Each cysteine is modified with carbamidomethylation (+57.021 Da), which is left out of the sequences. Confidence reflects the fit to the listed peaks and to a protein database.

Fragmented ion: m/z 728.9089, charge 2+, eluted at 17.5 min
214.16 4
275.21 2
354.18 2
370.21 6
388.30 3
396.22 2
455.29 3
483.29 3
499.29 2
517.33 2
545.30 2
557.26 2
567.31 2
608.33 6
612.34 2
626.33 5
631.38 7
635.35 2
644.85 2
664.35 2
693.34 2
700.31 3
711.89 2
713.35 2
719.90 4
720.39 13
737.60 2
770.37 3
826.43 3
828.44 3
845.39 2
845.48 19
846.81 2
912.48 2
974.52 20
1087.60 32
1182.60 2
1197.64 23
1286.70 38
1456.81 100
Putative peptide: GIAQLEDVNEIKK, probability 99%
Modifications: none
Theoretical neutral mass: 1455.7933 Da
Error: +6.8 ppm
Intensity explained: 86%
Backbone bonds with an ion: 9 of 12
Assigned peaks:
275.21: y2
388.30: y3
517.33: y4
631.38: y5
845.48: y7
974.52: y8
1087.60: y9
608.33: y10^2
1286.70: y11
370.21: b4
483.29: b5
612.34: b6
826.43: b8
1182.60: b11
828.44: y7-17
1197.64: y10-18
635.35: y11-17^2
719.90: precursor-18^2
720.39: precursor-17^2
1456.81: precursor

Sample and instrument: The digest was prepared with trypsin. Measured on timsTOF Pro.